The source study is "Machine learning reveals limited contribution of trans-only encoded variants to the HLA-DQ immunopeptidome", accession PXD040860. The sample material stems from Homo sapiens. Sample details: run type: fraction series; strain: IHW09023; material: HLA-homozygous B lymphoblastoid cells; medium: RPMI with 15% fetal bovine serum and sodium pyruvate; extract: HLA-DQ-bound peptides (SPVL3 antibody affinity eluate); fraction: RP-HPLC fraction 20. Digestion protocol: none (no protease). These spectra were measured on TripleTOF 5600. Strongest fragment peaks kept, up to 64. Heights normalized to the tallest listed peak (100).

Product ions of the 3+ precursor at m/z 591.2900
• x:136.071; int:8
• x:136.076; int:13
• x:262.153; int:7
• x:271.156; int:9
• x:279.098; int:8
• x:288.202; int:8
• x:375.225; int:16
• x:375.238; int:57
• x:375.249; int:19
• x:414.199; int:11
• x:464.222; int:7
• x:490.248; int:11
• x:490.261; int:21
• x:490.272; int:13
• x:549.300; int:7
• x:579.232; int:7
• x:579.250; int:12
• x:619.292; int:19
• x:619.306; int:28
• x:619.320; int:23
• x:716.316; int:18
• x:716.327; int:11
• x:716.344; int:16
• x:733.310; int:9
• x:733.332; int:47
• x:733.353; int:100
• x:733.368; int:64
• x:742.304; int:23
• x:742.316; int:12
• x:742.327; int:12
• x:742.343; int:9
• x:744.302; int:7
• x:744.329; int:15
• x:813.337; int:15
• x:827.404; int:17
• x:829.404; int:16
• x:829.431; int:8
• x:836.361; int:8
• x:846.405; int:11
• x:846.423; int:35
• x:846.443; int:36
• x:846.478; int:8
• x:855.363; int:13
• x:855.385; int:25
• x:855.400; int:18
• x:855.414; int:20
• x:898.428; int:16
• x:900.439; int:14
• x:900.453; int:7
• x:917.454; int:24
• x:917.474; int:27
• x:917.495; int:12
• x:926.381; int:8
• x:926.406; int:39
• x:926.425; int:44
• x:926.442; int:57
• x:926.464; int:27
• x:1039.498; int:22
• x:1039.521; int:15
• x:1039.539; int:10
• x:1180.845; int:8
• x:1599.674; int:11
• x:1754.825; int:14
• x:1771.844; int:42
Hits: {"YDGKDYIALNEDLRS": "50%", "YDGKDYLALNEDLRS": "50%"}
Mass alone cannot separate the I and L versions.
Labelled peaks for the first candidate: 262.153 [y2]; 375.238 [y3]; 490.261 [y4]; 619.306 [y5]; 733.353 [y6]; 846.423 [y7]; 917.474 [y8]; 279.098 [b2]; 464.222 [b4]; 579.232 [b5]; 742.304 [b6]; 855.385 [b7]; 926.425 [b8]; 1039.498 [b9]; 716.316 [y6-NH3]; 829.404 [y7-NH3]; 900.439 [y8-NH3]; 898.428 [a8]; 1771.844 [prec]; 136.076 [immonium Y]